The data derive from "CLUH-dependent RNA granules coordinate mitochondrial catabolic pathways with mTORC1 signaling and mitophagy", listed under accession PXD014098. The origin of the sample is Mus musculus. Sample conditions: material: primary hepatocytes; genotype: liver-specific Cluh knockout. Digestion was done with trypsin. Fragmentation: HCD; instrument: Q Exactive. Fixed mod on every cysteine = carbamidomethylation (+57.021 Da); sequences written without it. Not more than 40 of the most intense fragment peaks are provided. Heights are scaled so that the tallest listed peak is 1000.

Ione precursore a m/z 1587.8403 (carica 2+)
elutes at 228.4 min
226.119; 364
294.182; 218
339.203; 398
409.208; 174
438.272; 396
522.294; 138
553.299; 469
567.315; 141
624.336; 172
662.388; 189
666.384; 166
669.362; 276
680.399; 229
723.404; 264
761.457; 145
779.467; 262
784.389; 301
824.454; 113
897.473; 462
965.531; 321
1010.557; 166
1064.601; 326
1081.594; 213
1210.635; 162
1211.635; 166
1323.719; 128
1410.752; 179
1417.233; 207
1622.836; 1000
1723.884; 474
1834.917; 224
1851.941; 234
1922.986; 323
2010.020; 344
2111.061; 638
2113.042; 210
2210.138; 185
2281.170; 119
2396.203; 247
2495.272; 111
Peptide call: EVLPQLVDAVTSAQTPDSLEAILDFLDFK
Posterior probability: 0.90
Could also be: none
Modifications: none | Share of listed intensity explained: 93% | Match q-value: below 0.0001 | Protein match: Microsomal triglyceride transfer protein large subunit (Mttp, O08601) | Location: 354-382 | Measured neutral mass: 3173.666 Da | Stretches of unproven order: E1-L3, P4-Q5, P16-D17, F28-K29
Fragment ions: y2 294.182, y3 409.208, y4 522.294, y5 669.362, y6 784.389, y7 897.473, y8 1010.557, y9 1081.594, y10 1210.635, y12 1410.752, y14 1622.836, y15 1723.884, y17 1922.986, y18 2010.020, y19 2111.061, y20 2210.138, y21 2281.170, y22 2396.203, y23 2495.272, y26^2 1417.233, b5 567.315, b6 680.399, b7 779.467, b9 965.531, b10 1064.601, b13 1323.719, b18 1851.941, b6-18 662.388, b7-18 761.457, b18-17 1834.917, int PQ 226.119, int LPQ 339.203, int VLPQ 438.272, int PQLVD 553.299, int PQLVDA 624.336, y10 isotope 1211.635